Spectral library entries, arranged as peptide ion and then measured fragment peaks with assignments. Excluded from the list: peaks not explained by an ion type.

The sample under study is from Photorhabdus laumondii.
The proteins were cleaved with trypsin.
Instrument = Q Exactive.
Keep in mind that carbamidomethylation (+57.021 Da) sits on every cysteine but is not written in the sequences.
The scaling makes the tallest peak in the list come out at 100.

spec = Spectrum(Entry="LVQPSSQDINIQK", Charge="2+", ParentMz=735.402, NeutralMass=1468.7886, masses=[129.103,147.113,185.092,185.165,213.160,228.135,257.161,258.145,275.172,341.219,388.256,502.299,515.210,565.297,615.384,620.321,628.296,730.412,841.444,855.420,858.466,945.504,1032.534,1111.579,1112.567,1129.587], heights=[8,10,5,50,35,10,4,7,10,23,6,16,5,25,9,40,4,12,4,11,5,8,11,3,6,100], annotation=["y1-H2O","y1","int(PS)","a2","b2","int(VQ)","y2-H2O","y2-NH3","y2","b3","y3","y4","int(PSSQD)","y10^2","y5","y11-H2O^2","int(PSSQDI)","y6","y7-NH3","b8","y7","y8","y9","y10-H2O","y10-NH3","y10"])
Confidence: high

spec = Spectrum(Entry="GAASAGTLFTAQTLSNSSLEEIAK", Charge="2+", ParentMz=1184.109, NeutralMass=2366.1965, masses=[200.103,218.150,269.125,287.135,331.234,340.162,358.172,460.277,498.230,516.238,589.321,601.337,611.315,629.326,702.409,758.385,776.394,789.437,859.432,860.423,876.468,877.457,930.466,948.481,990.511,1077.543,1160.563,1190.628,1291.676,1401.722,1402.712,1419.736,1490.771,1574.805,1591.821,1720.882,1721.877,1738.891,1851.975], heights=[10,28,24,15,20,18,12,24,42,15,27,9,58,23,15,36,14,21,22,13,26,21,18,11,28,87,9,46,76,10,27,58,75,14,100,9,13,99,32], annotation=["b3","y2","b4-H2O","b4","y3","b5-H2O","b5","y4","b7-H2O","b7","y5","a8","b8-H2O","b8","y6","b9-H2O","b9","y7","b10-H2O","b10-H2O+i","y8","y8+i","b11-H2O","b11","y9","y10","b13-NH3","y11","y12","y13-H2O","y13-NH3","y13","y14","y15-NH3","y15","y16-H2O","y16-NH3","y16","y17"])
Confidence: high